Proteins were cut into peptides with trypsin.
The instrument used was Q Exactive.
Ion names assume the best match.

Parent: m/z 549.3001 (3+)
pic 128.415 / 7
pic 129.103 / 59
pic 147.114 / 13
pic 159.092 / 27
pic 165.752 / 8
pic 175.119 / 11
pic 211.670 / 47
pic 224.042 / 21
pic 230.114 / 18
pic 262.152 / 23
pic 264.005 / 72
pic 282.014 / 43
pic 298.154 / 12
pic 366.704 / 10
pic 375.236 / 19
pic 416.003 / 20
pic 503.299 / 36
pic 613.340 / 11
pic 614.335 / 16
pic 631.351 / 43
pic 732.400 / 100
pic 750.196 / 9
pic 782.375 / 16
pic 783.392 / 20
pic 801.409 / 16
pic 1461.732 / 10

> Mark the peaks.
175.119 = y(1); 262.152 = y(2); 375.236 = y(3); 503.299 = y(4); 631.351 = y(5); 732.400 = y(6); 366.704 = y(6)++; 613.340 = b(6); 801.409 = b(8); 614.335 = y(5)-NH3; 783.392 = b(8)-H2O; 230.114 = int(TQ)

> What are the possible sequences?
- KIDQGASTITQQLSR - 99%